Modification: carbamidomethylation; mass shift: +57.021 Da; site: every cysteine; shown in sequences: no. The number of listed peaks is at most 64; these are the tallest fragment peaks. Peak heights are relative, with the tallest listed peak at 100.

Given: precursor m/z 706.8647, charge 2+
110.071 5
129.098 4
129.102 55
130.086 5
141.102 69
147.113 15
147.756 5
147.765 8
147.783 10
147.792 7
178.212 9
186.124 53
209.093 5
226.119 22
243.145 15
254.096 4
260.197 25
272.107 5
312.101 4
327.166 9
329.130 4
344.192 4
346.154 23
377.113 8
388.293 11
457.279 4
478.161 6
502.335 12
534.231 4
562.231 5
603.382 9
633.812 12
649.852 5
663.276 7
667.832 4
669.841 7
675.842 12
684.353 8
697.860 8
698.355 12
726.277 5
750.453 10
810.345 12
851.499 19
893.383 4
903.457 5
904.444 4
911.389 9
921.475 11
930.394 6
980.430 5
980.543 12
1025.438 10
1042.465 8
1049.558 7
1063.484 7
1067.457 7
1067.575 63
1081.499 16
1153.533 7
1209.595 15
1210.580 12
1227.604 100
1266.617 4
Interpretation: no confident match
Measured neutral mass: 1411.715 Da

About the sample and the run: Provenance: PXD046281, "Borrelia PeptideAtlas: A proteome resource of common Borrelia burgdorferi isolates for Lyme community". The biological material was derived from Borreliella burgdorferi. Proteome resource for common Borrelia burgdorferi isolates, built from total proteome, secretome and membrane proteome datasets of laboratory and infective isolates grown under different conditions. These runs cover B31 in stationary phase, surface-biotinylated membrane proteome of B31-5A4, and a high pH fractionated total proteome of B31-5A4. Sample details: run type: fraction series; strain: B31-5A4; extract: total proteome, high pH reversed-phase fractionation; fraction: fraction 8.